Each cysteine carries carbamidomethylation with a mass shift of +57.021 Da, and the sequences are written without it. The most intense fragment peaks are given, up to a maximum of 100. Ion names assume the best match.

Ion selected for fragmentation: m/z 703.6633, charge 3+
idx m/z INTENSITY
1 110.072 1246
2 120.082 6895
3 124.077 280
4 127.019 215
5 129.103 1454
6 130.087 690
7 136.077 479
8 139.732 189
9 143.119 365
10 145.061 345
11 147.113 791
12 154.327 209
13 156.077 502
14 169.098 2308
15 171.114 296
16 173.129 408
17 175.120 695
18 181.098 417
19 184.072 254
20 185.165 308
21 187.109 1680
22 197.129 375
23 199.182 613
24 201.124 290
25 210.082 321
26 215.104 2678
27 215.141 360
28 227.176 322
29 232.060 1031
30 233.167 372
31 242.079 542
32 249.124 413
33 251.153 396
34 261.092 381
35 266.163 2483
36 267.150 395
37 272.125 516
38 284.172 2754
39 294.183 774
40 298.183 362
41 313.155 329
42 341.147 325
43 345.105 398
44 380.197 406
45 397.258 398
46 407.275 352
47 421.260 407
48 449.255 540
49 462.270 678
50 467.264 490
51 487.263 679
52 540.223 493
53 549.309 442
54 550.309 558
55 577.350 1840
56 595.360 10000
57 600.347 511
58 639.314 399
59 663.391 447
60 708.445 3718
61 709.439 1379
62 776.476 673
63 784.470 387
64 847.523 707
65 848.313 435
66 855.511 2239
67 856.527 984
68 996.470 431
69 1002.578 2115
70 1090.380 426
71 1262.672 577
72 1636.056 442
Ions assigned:
y(1) +K 147.113
y(2) +H 284.172
y(3) +I 397.258
y(5) +PT 595.360
y(5)++ 298.183
y(6) +L 708.445
y(7) +F 855.511
y(8) +F 1002.578
y(10) +ME 1262.672
b(2) +VD 215.104
b(3) +G 272.125
y(1)-H2O 129.103
y(1)-NH3 130.087
y(2)-H2O 266.163
y(2)-NH3 267.150
y(5)-H2O 577.350
b(4)-H2O 341.147
a(2) 187.109
internal-GS 145.061
internal-TI-H2O 197.129
internal-TI 215.141
internal-IH 251.153
internal-ME 261.092
internal-GDGD 345.105
internal-PTIH 449.255
imm(H) 110.072
imm(F) 120.082
Putative peptide: VDGSGSGDGDMEFFLPTIHK (prob. 99%)
Mods: none | Chemical formula: C92H137N23O32S | Error: +7.6 ppm | Neutral mass: 2107.968 Da | Order not fixed by the main ion series: V1-D2, S4-D10, M11-E12, P16-T17

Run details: The biological source of the sample is Homo sapiens. enzyme=trypsin. Fragmentation used: HCD.